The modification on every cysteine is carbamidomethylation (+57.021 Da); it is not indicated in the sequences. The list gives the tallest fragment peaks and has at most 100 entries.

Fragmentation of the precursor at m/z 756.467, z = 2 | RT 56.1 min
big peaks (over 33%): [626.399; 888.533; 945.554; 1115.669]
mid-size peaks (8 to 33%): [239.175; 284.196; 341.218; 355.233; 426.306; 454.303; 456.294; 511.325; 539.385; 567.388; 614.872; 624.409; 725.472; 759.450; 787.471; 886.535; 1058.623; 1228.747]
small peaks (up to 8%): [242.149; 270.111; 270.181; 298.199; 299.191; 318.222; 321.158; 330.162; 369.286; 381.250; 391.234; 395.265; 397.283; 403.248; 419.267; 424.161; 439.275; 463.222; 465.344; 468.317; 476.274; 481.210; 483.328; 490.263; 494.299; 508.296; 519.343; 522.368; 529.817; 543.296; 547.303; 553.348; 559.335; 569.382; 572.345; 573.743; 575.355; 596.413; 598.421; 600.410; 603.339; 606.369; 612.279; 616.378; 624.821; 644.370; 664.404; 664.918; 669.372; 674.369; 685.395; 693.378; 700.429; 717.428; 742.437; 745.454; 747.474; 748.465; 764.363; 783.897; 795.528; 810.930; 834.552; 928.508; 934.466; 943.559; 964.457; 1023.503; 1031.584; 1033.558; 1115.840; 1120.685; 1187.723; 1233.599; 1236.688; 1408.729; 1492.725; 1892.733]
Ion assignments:
456.294  y(4)
569.382  y(5)
626.399  y(6)
725.472  y(7)
888.533  y(8)
945.554  y(9)
1058.623  y(10)
529.817  y(10)^2
1115.669  y(11)
1228.747  y(12)
614.872  y(12)^2
664.404  y(13)^2
284.196  b(3)
397.283  b(4)
454.303  b(5)
567.388  b(6)
624.409  b(7)
787.471  b(8)
886.535  b(9)
943.559  b(10)
439.275  y(4)-NH3
928.508  y(9)-NH3
606.369  y(12)-NH3^2
369.286  a(4)
426.306  a(5)
596.413  a(7)
747.474  prec-H2O^2
270.181  internal VIG
341.218  internal AVIG
381.250  internal GLPL
395.265  internal LPLA
Best hit: IAVIGLGYVGLPLAR - very high
Intensity explained: 69%; Backbone bonds with an ion: 10 of 14; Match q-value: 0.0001; Protein: UDP-N-acetyl-D-galactosamine dehydrogenase (BKM63_03120, A0A1J7CBT7); Location: 9-23; Protein's organism: Flavobacterium johnsoniae

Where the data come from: This sample is of Flavobacterium johnsoniae origin. Digested with trypsin. Which instrument? timsTOF Pro.